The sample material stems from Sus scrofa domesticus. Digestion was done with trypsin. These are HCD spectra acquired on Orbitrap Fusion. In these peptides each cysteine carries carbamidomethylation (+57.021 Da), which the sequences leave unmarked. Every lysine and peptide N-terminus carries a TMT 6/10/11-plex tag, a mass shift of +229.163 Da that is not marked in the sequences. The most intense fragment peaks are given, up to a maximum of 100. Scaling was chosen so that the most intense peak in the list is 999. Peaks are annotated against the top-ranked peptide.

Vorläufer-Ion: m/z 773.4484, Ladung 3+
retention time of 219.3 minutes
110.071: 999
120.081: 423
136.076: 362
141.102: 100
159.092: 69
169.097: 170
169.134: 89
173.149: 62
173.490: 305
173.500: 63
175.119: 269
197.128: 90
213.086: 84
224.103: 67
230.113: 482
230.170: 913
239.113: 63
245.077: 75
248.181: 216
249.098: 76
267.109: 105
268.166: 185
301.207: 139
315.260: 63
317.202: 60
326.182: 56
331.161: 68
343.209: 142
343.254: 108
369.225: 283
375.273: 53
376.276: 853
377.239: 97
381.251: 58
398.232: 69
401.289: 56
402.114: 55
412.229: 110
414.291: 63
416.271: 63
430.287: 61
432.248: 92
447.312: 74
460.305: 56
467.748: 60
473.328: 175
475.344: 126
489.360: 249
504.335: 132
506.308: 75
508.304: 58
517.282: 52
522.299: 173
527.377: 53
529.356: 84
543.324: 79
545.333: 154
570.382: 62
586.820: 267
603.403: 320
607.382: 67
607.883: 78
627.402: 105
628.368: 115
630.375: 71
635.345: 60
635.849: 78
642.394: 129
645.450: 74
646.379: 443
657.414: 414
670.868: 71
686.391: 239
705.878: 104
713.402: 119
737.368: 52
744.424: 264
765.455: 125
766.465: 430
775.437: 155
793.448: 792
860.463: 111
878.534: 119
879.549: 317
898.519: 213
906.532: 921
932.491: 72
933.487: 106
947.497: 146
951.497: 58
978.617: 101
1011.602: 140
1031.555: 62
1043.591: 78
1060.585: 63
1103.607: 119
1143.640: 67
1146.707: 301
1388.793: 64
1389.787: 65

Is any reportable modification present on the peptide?
No reportable modification.

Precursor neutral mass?
M = (m/z − 1.00728) × 3 = 2317.323 Da.

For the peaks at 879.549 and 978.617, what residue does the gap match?
Measured gap 99.068 versus residue mass 99.068: a match to valine (V).

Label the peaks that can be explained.
376.276  y1
489.360  y2
603.403  y3
766.465  y4
879.549  y5
978.617  y6
1146.707  y8
301.207  b1
432.248  b2
545.333  b3
646.379  b4
793.448  b5
906.532  b6
1043.591  b7
522.299  b7^2
586.820  b8^2
635.345  b9^2
670.868  b10^2
628.368  b4-H2O
775.437  b5-H2O
765.455  a5
878.534  a6
141.102  internal PA-CO
169.097  internal PA
239.113  internal HE-CO
249.098  internal HE-H2O
267.109  internal HE
268.166  internal PAV
381.251  internal PAVL
110.071  immonium H
120.081  immonium F
136.076  immonium Y
230.170  whole tag
635.849  b9^2 13C

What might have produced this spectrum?
AMLTFLHEPAVLYNLK
Certainty: confident, 99%
Also possible: none

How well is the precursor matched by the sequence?
With a calculated m/z of 773.4497, the error comes to -1.7 ppm.

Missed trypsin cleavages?
It has none.

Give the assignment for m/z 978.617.
m/z: 978.617 | Ion: y6 | Description: the last 6 residues (VLYNLK), charge 1+